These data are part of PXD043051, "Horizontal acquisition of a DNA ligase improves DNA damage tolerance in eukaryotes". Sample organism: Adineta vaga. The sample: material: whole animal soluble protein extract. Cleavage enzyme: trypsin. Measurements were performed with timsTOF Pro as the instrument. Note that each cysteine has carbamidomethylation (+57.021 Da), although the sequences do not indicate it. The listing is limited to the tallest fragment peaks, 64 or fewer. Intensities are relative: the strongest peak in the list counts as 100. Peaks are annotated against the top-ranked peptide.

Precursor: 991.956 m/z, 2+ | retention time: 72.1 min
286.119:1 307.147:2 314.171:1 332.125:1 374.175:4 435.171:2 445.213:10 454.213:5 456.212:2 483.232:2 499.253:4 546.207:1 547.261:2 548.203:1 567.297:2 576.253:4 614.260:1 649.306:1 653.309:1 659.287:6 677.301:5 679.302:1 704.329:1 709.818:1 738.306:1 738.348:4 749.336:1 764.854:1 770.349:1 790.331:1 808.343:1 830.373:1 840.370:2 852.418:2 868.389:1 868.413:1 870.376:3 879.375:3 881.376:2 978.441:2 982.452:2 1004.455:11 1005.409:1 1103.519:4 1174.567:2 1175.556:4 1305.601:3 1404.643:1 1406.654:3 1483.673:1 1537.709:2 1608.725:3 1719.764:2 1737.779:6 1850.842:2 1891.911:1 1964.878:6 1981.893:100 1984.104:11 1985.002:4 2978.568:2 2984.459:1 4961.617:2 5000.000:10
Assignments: y2 +CK = 307.147, y3 +F = 454.213, y4 +I = 567.297, y8 = 1004.455, y9 +V = 1103.519, y10 +A = 1174.567, y11 +M = 1305.601, y11++ = 653.309, y12 +T = 1406.654, y13 +M = 1537.709, y14 +A = 1608.725, y15 +E = 1737.779, y16 +L = 1850.842, b3 +MLE = 374.175, b4 +A = 445.213, b5 +M = 576.253, b6 +T = 677.301, b7 +M = 808.343, b8 +A = 879.375, b9 +V = 978.441, b14++ = 764.854, y15-H2O = 1719.764, b6-H2O = 659.287, b7-H2O = 790.331, a6 = 649.306, p-H2O++ = 982.452, p = 1981.893, internal LEA = 314.171, internal EAM = 332.125, internal AMTM = 435.171
Putative peptide: MLEAMTMAVHEGNIFCK with an M+1 precursor [90%]
Chemical formula: C84H136N22O25S4
Calculated mass: 1980.8930 Da
Intensity explained: 71%
Cleavages seen: 12 of 16
Observed mass: 1981.897 Da (M+1 peak)
Order taken from the database: H10-N13, C16-K17